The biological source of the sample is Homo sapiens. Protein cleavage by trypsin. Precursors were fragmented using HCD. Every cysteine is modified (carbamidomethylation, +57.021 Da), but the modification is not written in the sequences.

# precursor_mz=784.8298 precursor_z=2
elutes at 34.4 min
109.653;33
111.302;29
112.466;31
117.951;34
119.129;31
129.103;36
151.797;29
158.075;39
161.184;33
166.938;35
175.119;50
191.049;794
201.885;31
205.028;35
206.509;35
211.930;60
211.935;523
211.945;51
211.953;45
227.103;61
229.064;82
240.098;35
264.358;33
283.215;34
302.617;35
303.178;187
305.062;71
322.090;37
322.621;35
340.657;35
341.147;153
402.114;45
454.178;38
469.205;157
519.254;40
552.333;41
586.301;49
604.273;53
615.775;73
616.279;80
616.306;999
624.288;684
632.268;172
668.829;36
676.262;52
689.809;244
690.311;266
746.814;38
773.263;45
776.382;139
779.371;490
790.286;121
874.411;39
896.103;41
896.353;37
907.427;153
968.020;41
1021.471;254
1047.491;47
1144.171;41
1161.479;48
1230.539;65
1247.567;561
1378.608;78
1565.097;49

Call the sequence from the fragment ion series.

A neutral mass of 1567.645 Da follows from the precursor at m/z 784.8298 with charge 2+.

y series | from C-terminus | start H2O + H+ (19.018):
y1 175.119: +156.101 = R
y2 303.178: +128.059 = Q
y4 519.254: +216.076 = a gap (could be D + T, or E + S, in either order)
y5 616.306: +97.052 = P
y6 779.371: +163.065 = Y
y7 907.427: +128.056 = Q
y8 1021.471: +114.044 = N
y10 1247.567: +226.096 = a gap (could be E + P, in either order)
y11 1378.608: +131.041 = M
MH+ - last y ion: 190.04 = M(+15.99) with the terminal +43.01

b ladder as read from the N-terminus, with a proton (1.007) as the base:
b1 191.049: +190.042 = M(+15.99) with the terminal +43.01
b2 322.090: +131.041 = M
b(n) 790.286: +468.196 = residues left unassigned

Sequence with mass gaps: (+43.01)-M(+15.99)M{226.096}NQYP{216.076}QR.

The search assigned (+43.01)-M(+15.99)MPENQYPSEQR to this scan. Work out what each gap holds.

Gap 226.096 -> PE (226.095)
Gap 216.076 -> SE (216.075)
Its calculated mass is 1567.640 Da, and the precursor gives 1567.645.

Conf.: confident, 99%
Ions assigned: [(175.119, "y1"), (303.178, "y2"), (519.254, "y4"), (616.306, "y5"), (779.371, "y6"), (907.427, "y7"), (1021.471, "y8"), (1247.567, "y10"), (624.288, "y10(2+)"), (1378.608, "y11"), (689.809, "y11(2+)"), (191.049, "b1"), (322.090, "b2"), (790.286, "b6"), (1230.539, "y10-NH3"), (615.775, "y10-NH3(2+)"), (773.263, "b6-NH3"), (227.103, "int(PE)"), (341.147, "int(PEN)"), (469.205, "int(PENQ)"), (632.268, "int(PENQY)"), (616.279, "y10-NH3(2+) iso1"), (690.311, "y11(2+) iso1")]